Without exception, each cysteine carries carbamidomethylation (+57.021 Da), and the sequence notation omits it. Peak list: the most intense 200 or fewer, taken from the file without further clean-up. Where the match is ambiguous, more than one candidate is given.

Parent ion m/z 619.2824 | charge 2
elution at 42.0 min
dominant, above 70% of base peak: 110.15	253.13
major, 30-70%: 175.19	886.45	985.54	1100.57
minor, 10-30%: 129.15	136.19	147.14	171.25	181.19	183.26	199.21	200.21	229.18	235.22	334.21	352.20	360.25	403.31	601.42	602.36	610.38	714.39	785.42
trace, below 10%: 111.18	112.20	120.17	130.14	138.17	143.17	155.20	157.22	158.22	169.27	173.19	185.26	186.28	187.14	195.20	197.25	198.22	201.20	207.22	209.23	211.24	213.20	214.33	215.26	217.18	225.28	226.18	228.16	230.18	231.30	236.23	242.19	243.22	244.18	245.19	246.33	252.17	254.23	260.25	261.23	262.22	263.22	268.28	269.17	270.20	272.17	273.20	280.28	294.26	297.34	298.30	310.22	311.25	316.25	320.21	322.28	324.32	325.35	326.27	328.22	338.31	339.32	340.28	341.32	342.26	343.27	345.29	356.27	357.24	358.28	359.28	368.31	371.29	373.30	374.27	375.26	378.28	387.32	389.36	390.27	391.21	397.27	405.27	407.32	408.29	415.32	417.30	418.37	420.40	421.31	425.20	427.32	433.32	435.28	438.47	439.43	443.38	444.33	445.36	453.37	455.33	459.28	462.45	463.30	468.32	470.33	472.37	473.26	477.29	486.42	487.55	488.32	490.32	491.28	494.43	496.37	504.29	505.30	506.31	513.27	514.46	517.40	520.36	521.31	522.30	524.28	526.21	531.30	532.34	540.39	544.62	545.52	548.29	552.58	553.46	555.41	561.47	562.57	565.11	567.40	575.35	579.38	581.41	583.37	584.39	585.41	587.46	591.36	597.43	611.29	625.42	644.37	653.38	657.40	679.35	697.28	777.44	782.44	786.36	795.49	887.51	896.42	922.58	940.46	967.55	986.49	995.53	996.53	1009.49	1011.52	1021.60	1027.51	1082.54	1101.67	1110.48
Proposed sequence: HDVTAGYGFDR
Match probability: 99%
PTMs: none | Formula: C54H76N16O18 | Error: -1.7 ppm | Matched intensity: 35% | Neutral mass: 1236.550 Da | Order taken from the database: Y7-D10
Matched peaks:
120.17 imm(F)
136.19 imm(Y)
175.19 y1
235.22 b2-H2O
253.13 b2
273.20 y2-NH3
334.21 b3-H2O
352.20 b3
435.28 b4-H2O
506.31 b5-H2O
524.28 b5
581.41 b6
610.38 p-H2O++
657.40 y5
714.39 y6
785.42 y7
786.36 y7 iso1
886.45 y8
887.51 y8 iso1
967.55 y9-H2O
985.54 y9
986.49 y9 iso1
1082.54 y10-H2O
1100.57 y10
1101.67 y10 iso1

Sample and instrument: Sample conditions: organism: Salmonella enterica serovar Typhimurium; material: cells; medium: M9CA medium with glucose. Digest: trypsin. Spectrometer: Orbitrap Fusion Lumos. The fragment scans are low resolution (about ±0.5 m/z).